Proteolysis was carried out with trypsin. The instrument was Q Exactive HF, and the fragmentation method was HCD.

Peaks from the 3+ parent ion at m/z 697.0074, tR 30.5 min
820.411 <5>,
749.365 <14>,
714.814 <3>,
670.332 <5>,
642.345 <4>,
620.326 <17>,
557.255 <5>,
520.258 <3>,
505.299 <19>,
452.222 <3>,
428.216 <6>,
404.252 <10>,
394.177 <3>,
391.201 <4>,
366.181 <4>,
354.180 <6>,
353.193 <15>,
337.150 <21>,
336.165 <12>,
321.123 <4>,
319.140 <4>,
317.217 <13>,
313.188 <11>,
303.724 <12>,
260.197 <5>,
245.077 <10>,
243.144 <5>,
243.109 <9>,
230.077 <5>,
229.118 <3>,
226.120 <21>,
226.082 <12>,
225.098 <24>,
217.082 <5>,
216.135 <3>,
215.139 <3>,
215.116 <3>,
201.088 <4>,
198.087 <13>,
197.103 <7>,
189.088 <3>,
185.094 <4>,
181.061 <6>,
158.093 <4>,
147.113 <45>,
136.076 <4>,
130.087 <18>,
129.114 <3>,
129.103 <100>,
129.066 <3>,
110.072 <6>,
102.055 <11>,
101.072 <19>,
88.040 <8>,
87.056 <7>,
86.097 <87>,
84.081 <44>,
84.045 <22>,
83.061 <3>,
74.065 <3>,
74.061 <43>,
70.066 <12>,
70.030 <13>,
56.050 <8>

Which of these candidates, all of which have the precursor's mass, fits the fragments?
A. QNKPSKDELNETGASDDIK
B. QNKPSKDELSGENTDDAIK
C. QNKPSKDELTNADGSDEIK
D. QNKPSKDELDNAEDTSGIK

D

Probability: 0.99
Marked peaks: [(70.07, "imm(P)"), (74.06, "y1(2+)"), (84.05, "imm(E-H2O)"), (84.08, "imm(K-NH3)"), (86.10, "imm(L/I)"), (87.06, "imm(N)"), (88.04, "imm(D)"), (101.07, "a1"), (102.06, "imm(E)"), (129.10, "y1-H2O"), (130.09, "y1-NH3"), (147.11, "y1"), (185.09, "PS internal"), (189.09, "TS internal"), (201.09, "AE internal"), (215.12, "a2"), (216.14, "SK internal"), (217.08, "DT internal"), (225.10, "b2-H2O"), (226.08, "b2-NH3"), (226.12, "b4-NH3(2+)"), (229.12, "LD internal"), (230.08, "DN internal"), (243.11, "b2"), (243.14, "NK internal"), (245.08, "DE internal"), (260.20, "y2"), (313.19, "KPS internal"), (317.22, "y3"), (353.19, "b3-H2O"), (354.18, "b3-NH3"), (366.18, "y7-H2O(2+)"), (391.20, "b7-NH3(2+)"), (404.25, "y4"), (428.22, "PSKD internal"), (505.30, "y5"), (557.26, "PSKDE internal"), (620.33, "y6"), (749.37, "y7"), (820.41, "y8")]